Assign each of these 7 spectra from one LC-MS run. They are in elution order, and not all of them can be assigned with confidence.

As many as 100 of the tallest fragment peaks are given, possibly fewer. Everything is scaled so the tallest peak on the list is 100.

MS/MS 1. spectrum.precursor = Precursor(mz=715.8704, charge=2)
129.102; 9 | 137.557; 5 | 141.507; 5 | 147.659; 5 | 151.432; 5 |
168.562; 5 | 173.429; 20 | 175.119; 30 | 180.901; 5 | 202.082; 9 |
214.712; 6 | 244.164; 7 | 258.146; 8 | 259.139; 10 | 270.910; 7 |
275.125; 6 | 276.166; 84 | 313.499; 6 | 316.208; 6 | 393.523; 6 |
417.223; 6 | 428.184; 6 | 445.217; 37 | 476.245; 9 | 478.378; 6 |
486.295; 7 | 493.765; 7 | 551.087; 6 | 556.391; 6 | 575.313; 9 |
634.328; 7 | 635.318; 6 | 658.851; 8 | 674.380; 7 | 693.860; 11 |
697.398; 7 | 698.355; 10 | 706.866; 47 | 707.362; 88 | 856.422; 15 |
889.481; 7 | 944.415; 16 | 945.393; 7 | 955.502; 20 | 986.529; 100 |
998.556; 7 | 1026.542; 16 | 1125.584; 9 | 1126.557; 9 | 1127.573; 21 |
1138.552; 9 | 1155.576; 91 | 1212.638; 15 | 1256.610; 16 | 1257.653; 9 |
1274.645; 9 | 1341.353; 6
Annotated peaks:
175.119 y1
202.082 b2
259.139 y2-NH3
276.166 y2
417.223 a4
428.184 b4-NH3
445.217 b4
476.245 y4
493.765 y9 2+
575.313 y5
658.851 y12 2+
674.380 y6
706.866 prec-H2O 2+
707.362 prec-NH3 2+
856.422 b8
889.481 y8
955.502 b9
986.529 y9
1026.542 b10
1125.584 y10-NH3
1127.573 a11
1138.552 b11-NH3
1155.576 b11
1212.638 y11-NH3
1256.610 b12
Possible sequences:
- NSSRPSQVVAETR, probability 99%
Bonds covered: 10 of 12
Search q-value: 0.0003
Cleavage: one end was not made by the enzyme
Order not fixed by the main ion series: S3-R4, S6-Q7

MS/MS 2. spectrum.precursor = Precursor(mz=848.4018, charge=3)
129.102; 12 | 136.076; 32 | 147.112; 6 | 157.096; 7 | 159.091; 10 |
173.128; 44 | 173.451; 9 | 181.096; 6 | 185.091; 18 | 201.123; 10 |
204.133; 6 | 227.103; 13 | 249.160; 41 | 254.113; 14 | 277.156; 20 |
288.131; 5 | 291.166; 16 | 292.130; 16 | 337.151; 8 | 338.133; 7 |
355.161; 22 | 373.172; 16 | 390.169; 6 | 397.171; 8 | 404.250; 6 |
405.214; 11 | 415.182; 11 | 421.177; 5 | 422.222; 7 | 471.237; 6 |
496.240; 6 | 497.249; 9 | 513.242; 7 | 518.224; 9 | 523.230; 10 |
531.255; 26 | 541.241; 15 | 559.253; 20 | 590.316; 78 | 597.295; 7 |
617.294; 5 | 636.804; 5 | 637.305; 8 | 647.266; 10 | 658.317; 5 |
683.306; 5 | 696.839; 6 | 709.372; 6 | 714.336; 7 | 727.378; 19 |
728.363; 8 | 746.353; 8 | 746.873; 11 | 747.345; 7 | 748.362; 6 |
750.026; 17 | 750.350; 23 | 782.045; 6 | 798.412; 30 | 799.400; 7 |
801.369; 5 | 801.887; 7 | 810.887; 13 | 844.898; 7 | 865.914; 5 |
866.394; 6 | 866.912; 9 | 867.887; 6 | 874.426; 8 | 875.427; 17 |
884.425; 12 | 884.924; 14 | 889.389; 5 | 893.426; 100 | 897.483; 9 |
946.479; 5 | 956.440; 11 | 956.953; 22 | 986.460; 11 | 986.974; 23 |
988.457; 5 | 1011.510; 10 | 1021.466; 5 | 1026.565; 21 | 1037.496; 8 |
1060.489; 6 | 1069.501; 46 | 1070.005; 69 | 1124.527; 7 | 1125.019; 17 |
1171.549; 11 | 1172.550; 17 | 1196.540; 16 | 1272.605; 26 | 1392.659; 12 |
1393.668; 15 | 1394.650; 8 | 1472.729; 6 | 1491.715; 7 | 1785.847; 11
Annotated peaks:
129.102 y1-H2O
136.076 imm Y
147.112 y1
204.133 y2
249.160 a2
277.156 b2
291.166 y3
337.151 int. QPE-H2O
355.161 int. QPE
404.250 y4
405.214 b3
518.224 int. YQPE
647.266 int. PEYQE
696.839 y12 2+
746.353 y13 2+
801.887 y14-H2O 2+
810.887 y14 2+
865.914 y15-H2O 2+
866.394 y15-NH3 2+
946.479 y8
956.440 y16 2+
1060.489 y18-H2O 2+
1069.501 y18 2+
1070.005 y18 2+ isotope
1124.527 y19-H2O 2+
1125.019 y19-NH3 2+
1392.659 y12
1393.668 y12 isotope
1491.715 y13
Possible sequences:
- LYQPEYQEVSTEEQREEISGK with an M+1 precursor, probability 80%
- LYQPEYQ[+0.9840]EVSTEEQREEISGK, probability 10%
The extra dalton could be deamidation or an isotope peak.

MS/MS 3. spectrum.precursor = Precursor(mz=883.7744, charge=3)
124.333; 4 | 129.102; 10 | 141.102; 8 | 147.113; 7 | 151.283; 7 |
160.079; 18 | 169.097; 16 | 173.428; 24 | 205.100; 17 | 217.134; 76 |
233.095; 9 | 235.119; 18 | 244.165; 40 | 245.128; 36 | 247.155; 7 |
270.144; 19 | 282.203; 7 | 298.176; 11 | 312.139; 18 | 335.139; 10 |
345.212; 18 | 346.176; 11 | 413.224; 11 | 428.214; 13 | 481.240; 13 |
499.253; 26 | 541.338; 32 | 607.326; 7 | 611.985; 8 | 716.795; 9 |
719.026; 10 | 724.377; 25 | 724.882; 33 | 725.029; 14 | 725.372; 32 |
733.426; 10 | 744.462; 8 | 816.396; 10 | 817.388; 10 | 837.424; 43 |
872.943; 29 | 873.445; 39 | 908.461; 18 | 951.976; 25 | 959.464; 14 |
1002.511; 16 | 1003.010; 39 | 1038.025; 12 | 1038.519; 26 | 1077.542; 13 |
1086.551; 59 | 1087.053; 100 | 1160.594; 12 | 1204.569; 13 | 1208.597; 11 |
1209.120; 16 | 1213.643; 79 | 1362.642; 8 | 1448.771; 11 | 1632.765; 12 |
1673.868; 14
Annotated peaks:
129.102 y1-H2O
147.113 y1
205.100 a2
233.095 b2
244.165 y2
270.144 int. PAT
298.176 int. PVT
312.139 b3-H2O
345.212 y3
346.176 int. TPF
428.214 int. PATSA
499.253 int. PATSAA
541.338 y5
607.326 y12 2+
724.377 y14 2+
724.882 y14 2+ isotope
837.424 y16 2+
872.943 y17 2+
873.445 y17 2+ isotope
908.461 y18 2+
951.976 y19 2+
1002.511 y20 2+
1003.010 y20 2+ isotope
1038.025 y21 2+
1038.519 y21 2+ isotope
1077.542 y22-H2O 2+
1086.551 y22 2+
1087.053 y22 2+ isotope
1208.597 y24 2+
1213.643 y12
1673.868 y16
Possible sequences:
- MTPFPATSAAPEPHPSTSTAQPVTPK with an M+1 precursor, probability 90%
Bonds covered: 14 of 25
Order not fixed by the main ion series: M1-T2, P3-F4, P11-E12, P13-H14, P15-Q21, P22-V23

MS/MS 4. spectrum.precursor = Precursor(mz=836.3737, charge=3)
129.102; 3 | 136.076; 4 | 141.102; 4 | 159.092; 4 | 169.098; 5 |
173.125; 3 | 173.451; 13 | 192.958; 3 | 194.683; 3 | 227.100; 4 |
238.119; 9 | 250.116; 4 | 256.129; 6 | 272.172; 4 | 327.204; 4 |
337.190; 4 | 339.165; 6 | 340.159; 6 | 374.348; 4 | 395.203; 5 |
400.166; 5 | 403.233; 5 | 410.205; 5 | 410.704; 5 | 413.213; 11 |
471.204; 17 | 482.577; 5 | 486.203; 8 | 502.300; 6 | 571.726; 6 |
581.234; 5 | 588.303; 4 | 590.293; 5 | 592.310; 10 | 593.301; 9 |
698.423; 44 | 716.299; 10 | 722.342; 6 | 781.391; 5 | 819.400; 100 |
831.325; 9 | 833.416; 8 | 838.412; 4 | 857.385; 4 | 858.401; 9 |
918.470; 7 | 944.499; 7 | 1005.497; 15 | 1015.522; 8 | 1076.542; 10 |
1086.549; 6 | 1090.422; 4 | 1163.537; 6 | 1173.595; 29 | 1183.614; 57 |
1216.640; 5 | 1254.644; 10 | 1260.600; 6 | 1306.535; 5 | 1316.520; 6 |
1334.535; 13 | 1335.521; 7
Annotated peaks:
136.076 imm Y
141.102 int. PA-CO
159.092 imm W
169.098 int. PA
238.119 int. SPA-H2O
256.129 int. SPA
272.172 y2
410.205 y7 2+
413.213 y4-NH3
571.726 b10-H2O 2+
593.301 y5
716.299 b5
722.342 y6
819.400 y7
831.325 b6
918.470 y8
1005.497 y9
1076.542 y10
1173.595 y11
1260.600 y12
1306.535 a12
1316.520 b12-H2O
1334.535 b12
Possible sequences:
- ERDWEN[+0.9840]GSNASSPASVPEYTGPR, probability 40%
- another sequence or form, probability 60%

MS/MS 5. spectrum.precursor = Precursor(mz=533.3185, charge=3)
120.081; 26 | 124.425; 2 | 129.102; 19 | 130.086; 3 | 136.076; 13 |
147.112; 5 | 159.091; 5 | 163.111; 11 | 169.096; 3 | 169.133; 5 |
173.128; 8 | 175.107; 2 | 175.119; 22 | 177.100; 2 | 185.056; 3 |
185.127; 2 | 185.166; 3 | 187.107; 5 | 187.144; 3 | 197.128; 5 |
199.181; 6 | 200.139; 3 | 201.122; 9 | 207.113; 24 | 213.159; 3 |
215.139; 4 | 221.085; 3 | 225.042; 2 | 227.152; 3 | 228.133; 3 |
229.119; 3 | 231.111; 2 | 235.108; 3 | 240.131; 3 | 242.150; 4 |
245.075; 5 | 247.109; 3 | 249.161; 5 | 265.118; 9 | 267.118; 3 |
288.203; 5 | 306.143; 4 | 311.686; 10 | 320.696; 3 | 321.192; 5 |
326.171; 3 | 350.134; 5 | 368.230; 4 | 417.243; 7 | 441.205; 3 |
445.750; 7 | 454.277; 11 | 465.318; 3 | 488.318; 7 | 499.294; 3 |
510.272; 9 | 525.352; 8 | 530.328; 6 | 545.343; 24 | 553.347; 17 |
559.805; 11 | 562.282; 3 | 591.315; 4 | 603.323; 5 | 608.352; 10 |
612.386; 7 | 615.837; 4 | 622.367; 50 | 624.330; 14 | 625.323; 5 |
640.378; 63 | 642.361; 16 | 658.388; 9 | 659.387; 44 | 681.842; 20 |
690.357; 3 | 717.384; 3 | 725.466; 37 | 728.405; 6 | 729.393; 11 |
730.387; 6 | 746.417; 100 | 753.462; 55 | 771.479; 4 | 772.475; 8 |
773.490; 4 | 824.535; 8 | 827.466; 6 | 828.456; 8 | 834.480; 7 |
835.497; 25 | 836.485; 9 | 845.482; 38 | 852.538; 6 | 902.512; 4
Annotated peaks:
169.096 int. SV-H2O
173.128 int. SI-CO
175.119 y1
185.166 int. IV-CO
187.107 int. SV
201.122 int. SI
213.159 int. IV
288.203 y2
311.686 b6-H2O 2+
320.696 b6 2+
321.192 y6-H2O 2+
368.230 b7-H2O 2+
454.277 b4
488.318 y4
525.352 a5
545.343 y5
553.347 b5
612.386 a6
622.367 b6-H2O
640.378 b6
642.361 y6-NH3
659.387 y6
725.466 a7
728.405 y7-H2O
729.393 y7-NH3
746.417 y7
753.462 b7
824.535 a8
828.456 y8-NH3
845.482 y8
852.538 b8
Possible sequences:
- RLPSVSIVSNGSLIR, probability 99%
Bonds covered: 10 of 14
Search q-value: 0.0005
Cleavage: one end was not made by the enzyme
Order not fixed by the main ion series: R1-S4, S12-L13

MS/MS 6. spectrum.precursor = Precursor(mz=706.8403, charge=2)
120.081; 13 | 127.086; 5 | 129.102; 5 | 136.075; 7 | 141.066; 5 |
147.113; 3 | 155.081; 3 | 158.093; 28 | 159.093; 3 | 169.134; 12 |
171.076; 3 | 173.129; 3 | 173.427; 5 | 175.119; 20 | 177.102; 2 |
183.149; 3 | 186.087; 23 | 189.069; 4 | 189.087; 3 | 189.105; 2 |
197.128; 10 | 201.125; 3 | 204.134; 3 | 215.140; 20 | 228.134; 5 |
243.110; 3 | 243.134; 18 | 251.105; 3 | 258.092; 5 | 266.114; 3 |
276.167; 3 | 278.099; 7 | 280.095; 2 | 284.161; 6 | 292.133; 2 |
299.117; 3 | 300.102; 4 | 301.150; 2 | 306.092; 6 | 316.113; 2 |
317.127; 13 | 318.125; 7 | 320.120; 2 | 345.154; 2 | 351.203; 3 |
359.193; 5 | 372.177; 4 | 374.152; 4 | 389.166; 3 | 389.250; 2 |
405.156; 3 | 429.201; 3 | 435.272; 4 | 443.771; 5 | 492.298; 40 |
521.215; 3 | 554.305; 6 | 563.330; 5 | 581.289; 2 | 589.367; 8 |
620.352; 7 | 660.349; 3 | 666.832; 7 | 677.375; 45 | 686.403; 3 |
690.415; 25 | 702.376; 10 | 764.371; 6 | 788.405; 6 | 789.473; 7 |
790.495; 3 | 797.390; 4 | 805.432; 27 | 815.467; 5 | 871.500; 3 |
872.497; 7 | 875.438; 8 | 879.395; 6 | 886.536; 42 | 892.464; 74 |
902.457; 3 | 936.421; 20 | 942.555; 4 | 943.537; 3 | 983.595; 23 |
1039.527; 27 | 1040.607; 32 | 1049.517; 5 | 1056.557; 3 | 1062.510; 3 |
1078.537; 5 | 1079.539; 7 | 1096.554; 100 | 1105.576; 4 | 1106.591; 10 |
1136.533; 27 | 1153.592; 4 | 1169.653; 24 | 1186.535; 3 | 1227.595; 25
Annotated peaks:
120.081 imm F
158.093 a2
175.119 y1
186.087 b2
189.069 int. MG
243.110 int. QGG
299.117 b3-H2O
300.102 b3-NH3
317.127 b3
374.152 b4
435.272 y3
521.215 b5
563.330 y4
620.352 y5
660.349 y6-NH3
677.375 y6
788.405 y7-NH3
805.432 y7
875.438 y8-NH3
892.464 y8
1039.527 y9
1078.537 y10-H2O
1096.554 y10
1227.595 y11
Possible sequences:
- NAMGFSQGGQFLR, probability 99%
Bonds covered: 10 of 12
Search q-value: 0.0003
Cleavage: one end was not made by the enzyme
Order not fixed by the main ion series: N1-A2, F11-L12

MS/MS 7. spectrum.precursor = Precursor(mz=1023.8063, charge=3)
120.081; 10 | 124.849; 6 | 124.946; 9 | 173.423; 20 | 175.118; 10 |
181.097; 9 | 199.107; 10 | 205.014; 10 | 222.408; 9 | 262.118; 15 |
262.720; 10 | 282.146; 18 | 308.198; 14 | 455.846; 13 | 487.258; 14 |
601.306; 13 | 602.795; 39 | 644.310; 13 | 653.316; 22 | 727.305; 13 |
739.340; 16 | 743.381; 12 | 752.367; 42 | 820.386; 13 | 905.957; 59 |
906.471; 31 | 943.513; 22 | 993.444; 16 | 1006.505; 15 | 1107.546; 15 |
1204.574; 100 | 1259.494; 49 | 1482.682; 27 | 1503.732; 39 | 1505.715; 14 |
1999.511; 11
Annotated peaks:
120.081 imm F
175.118 y1
181.097 int. PT-H2O
199.107 int. PT
308.198 int. PPL
602.795 y10 2+
644.310 y11-H2O 2+
653.316 y11 2+
727.305 b13 2+
739.340 b7-H2O
752.367 y13 2+
820.386 y6
905.957 y16 2+
1204.574 y10
1259.494 b11
1503.732 y13
Possible sequences:
- GPDETKEEEEDPPLPTTPTSVN[-17.0265]YHFTR, probability 35%
- another sequence or form, probability 65%

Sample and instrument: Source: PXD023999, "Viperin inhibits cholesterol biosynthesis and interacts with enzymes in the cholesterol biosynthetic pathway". Taxon: Homo sapiens. Experimental condition: strain: HEK293T; material: cells; genotype: 3x-FLAG-viperin overexpression; treatment: anti-FLAG pull-down; extract: anti-FLAG immunoprecipitation. Protein cleavage by trypsin. These are HCD spectra acquired on Orbitrap Fusion.